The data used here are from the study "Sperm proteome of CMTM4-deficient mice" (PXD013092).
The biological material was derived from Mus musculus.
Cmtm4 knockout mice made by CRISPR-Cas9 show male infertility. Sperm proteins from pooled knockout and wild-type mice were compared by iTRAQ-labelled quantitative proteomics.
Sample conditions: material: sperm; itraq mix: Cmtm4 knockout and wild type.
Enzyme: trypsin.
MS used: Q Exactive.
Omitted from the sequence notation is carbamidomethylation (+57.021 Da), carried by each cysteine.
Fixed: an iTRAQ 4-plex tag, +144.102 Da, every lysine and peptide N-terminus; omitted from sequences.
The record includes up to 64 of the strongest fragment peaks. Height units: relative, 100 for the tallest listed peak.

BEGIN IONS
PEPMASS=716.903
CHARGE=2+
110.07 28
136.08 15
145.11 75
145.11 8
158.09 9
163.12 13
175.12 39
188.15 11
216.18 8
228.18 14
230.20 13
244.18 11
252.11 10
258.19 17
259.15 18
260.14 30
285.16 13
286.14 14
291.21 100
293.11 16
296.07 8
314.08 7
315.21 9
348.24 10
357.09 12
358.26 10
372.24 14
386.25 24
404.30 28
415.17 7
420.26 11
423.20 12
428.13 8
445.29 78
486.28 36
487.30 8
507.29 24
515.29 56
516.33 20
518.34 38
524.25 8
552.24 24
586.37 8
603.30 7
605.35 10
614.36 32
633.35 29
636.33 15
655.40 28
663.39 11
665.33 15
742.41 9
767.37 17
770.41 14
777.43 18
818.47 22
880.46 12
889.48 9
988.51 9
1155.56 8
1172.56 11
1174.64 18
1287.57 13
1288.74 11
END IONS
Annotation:
| m/z | ion |
|---|---|
| 291.21 | y1 +K |
| 348.24 | y2 +G |
| 445.29 | y3 +P |
| 663.39 | y5 +FA |
| 244.18 | b1 +V |
| 315.21 | b2 +A |
| 372.24 | b3 +G |
| 486.28 | b4 +N |
| 633.35 | b5 +F |
| 770.41 | b6 +H |
| 988.51 | b8 +FA |
| 216.18 | a1 |
| 605.35 | a5 |
| 742.41 | a6 |
| 110.07 | imm. H |
| 145.11 | whole tag |
Possible sequences:
- VAGNFHFAPGK: 0.99
Intensity explained: 36%
Cleavages seen: 9 of 10
Protein match: Endoplasmic reticulum-Golgi intermediate compartment protein 3 (Ergic3, Q9CQE7)
Protein positions: 210-220
Taxon: Mus musculus
Residues the ladder does not order: F7-A8